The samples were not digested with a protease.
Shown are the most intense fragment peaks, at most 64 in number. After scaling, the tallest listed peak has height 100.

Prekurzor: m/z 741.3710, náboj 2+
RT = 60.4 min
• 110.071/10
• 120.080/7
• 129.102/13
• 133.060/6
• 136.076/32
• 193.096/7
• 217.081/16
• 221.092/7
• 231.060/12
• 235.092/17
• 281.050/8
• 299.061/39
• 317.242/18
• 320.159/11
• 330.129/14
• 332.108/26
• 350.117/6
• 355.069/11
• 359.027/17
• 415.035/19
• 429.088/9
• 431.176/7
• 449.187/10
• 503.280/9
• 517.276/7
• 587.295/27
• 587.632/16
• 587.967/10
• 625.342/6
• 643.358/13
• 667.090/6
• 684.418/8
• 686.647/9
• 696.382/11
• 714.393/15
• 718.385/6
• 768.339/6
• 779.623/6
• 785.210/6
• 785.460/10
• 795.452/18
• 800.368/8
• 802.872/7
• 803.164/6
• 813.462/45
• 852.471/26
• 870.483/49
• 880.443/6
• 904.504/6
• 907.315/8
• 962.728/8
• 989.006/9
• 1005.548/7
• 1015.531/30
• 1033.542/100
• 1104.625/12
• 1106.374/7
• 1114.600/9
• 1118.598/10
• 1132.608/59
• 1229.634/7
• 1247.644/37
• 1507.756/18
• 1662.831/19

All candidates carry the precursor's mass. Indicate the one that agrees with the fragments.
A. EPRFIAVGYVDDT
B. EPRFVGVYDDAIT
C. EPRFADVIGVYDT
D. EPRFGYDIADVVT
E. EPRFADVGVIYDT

A: EPRFIAVGYVDDT. Looking at matched b and y ions, we get 12 for A, 0 for B, 2 for C, 1 for D and 2 for E.

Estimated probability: 99%
Assigned peaks: 235.092 [y2 +DT]; 350.117 [y3 +D]; 449.187 [y4 +V]; 768.339 [y7 +VGY]; 643.358 [b5]; 714.393 [b6 +A]; 813.462 [b7 +V]; 870.483 [b8 +G]; 1033.542 [b9 +Y]; 517.276 [b9^2]; 1132.608 [b10 +V]; 1247.644 [b11 +D]; 217.081 [y2-H2O]; 332.108 [y3-H2O]; 431.176 [y4-H2O]; 625.342 [b5-H2O]; 696.382 [b6-H2O]; 795.452 [b7-H2O]; 852.471 [b8-H2O]; 1015.531 [b9-H2O]; 1114.600 [b10-H2O]; 1229.634 [b11-H2O]; 785.460 [a7]; 1005.548 [a9]; 1104.625 [a10]; 193.096 [internal GY-CO]; 221.092 [internal GY]; 231.060 [internal DD]; 320.159 [internal VGY]; 330.129 [internal VDD]; 684.418 [internal PRFIAV]; 120.080 [immonium F]; 136.076 [immonium Y]